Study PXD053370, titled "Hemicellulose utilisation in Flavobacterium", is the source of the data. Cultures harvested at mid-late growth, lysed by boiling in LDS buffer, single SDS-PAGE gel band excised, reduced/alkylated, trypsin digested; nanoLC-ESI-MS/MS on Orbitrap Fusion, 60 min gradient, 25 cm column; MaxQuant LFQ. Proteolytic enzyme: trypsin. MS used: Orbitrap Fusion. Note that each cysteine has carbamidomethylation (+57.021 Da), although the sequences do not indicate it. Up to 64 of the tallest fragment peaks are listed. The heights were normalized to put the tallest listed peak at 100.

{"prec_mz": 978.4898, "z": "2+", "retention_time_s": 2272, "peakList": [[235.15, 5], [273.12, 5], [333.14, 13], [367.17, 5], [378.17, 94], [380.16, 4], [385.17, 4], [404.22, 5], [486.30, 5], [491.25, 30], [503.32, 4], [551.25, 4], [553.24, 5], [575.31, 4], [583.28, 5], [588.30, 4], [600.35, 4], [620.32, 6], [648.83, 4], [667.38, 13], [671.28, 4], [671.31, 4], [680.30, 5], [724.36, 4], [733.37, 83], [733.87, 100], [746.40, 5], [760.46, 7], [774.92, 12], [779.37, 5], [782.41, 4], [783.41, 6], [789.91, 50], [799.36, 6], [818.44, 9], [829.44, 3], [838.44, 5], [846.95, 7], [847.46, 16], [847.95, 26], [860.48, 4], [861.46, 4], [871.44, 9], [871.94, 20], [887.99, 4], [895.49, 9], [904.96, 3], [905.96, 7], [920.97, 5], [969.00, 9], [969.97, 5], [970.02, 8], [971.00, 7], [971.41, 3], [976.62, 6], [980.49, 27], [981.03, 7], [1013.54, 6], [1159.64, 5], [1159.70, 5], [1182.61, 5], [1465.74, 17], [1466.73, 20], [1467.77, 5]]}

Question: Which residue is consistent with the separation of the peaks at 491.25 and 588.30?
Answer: Between the peaks lies a gap of 97.05, matching proline (P), for which the residue mass is 97.05.

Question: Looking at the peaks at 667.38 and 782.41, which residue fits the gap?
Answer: The distance between the peaks is 115.03, which fits the residue mass of aspartate (D), 115.03.

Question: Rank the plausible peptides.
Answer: {"DVYLPEGTWIDYQTKK": "99%"}

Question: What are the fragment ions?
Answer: 667.38 y5, 782.41 y6, 895.49 y7, 1182.61 y9, 620.32 y10²⁺, 1465.74 y12, 733.37 y12²⁺, 789.91 y13²⁺, 871.44 y14²⁺, 920.97 y15²⁺, 378.17 b3, 491.25 b4, 588.30 b5, 486.30 y4-H2O, 724.36 y12-H2O²⁺, 969.97 precursor-NH3²⁺, 733.87 y12²⁺ M+1

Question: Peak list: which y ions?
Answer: y5, y6, y7, y9, y10, y12, y13, y14 and y15.

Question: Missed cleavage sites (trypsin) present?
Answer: 1, C-terminal to K15.